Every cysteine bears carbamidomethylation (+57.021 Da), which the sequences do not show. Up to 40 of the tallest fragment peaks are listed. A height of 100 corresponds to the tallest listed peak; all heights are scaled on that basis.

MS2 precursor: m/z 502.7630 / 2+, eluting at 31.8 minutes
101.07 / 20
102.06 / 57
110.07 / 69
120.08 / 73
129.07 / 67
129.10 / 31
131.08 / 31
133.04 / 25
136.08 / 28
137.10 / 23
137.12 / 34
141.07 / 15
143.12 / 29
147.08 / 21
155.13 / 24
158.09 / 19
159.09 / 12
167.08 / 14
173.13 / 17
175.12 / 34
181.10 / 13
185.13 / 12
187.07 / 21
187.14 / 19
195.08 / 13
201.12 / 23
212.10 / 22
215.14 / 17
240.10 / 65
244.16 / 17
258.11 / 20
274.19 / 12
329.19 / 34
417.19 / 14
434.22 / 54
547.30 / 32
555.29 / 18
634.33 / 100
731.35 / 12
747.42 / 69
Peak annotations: {"634.33": "y5", "747.42": "y6", "240.10": "b2-H2O", "102.06": "a1", "434.22": "y3", "175.12": "y1", "547.30": "y4", "133.04": "imm. C(cam)", "101.07": "imm. Q", "258.11": "b2", "158.09": "y1-NH3", "417.19": "y3-NH3", "274.19": "y2"}
Potential peptides:
1. EQLSICVR, 0.99
Monoisotopic mass: 1003.5121 Da | Error: -0.6 ppm | Species: Homo sapiens | Neutral mass: 1003.511 Da | Order not fixed by the main ion series: E1-Q2

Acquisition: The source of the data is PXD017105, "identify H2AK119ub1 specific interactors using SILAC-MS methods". The sample originates from Homo sapiens. Experimental condition: strain: HEK293T; material: nuclear extract pull-down; extract: mononucleosome pull-down, in-gel digest; bait: H2AK119ub1 mononucleosome and unmodified H2A mononucleosome mixed. The digesting enzyme was trypsin. Which instrument and fragmentation? Q Exactive and HCD.